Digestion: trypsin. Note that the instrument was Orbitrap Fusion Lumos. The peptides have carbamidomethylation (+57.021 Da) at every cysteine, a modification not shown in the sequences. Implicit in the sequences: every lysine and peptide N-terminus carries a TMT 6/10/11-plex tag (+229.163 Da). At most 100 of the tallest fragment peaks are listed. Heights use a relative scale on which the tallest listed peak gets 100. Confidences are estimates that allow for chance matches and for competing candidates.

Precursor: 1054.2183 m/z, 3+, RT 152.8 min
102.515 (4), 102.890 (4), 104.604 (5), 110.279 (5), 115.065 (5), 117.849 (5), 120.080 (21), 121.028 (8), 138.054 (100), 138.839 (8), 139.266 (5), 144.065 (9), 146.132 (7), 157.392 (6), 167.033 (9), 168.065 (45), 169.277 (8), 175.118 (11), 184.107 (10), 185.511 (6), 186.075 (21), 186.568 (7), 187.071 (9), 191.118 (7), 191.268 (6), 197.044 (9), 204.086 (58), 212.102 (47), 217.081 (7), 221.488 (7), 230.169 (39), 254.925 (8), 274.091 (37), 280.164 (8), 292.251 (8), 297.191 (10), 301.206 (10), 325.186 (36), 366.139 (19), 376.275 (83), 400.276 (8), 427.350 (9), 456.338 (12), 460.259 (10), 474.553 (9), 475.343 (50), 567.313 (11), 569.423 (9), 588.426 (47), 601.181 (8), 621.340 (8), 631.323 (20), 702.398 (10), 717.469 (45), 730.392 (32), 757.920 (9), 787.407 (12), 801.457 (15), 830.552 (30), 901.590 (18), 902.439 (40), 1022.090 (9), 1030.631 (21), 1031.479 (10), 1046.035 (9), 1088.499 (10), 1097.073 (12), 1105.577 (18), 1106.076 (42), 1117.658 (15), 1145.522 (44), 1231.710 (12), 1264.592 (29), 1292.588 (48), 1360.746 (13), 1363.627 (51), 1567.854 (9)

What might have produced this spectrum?
DATNVGDEGGFAPNILENSEALELVK
Estimated confidence: high, 99%

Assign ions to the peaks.
mz,ion
120.080,imm(F)
184.107,int. PN-CO
187.071,int. EG
212.102,int. PN
217.081,int. SE
230.169,whole tag
325.186,int. PNI
376.275,y1
475.343,y2
567.313,int. PNILE
588.426,y3
631.323,b4
702.398,a5
717.469,y4
730.392,b5
787.407,b6
830.552,y5
901.590,y6
902.439,b7
1030.631,y7
1031.479,b8
1088.499,b9
1117.658,y8
1145.522,b10
1231.710,y9
1264.592,a11
1292.588,b11
1360.746,y10
1363.627,b12

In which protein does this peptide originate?
phosphopyruvate hydratase (ENO2, A0ABI7YLD6), residues 236 to 261.

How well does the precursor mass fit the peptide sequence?
The deviation from the calculated m/z of 1054.2187 is -0.3 ppm.

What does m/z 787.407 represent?
m/z: 787.407 | Ion: b6 | Description: the first 6 residues (DATNVG), charge 1+